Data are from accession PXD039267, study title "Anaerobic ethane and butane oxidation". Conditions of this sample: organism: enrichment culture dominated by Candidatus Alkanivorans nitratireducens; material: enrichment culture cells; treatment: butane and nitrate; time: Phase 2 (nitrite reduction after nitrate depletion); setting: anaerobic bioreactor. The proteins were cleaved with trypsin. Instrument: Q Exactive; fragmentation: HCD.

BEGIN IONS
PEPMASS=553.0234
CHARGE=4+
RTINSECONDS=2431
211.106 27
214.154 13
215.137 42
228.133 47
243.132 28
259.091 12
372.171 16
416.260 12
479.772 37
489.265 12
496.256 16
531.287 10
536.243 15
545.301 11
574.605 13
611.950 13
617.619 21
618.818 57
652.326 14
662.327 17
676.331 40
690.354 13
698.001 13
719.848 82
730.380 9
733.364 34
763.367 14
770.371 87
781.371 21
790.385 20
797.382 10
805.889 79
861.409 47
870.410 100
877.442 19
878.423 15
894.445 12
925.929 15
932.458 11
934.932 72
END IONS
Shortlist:
1. VQIEEATSDYDREKLQER (very strong)
Monoisotopic mass: 2208.0659 Da
Marked peaks: 211.106 b2-NH3; 215.137 internal IE-CO; 228.133 b2; 243.132 internal IE; 259.091 internal EE; 479.772 y7 2+; 545.301 y4; 618.818 y9 2+; 652.326 b6-H2O; 676.331 y10 2+; 719.848 y11 2+; 770.371 y12 2+; 797.382 y13-NH3 2+; 805.889 y13 2+; 861.409 y14-H2O 2+; 870.410 y14 2+; 925.929 y15-H2O 2+; 934.932 y15 2+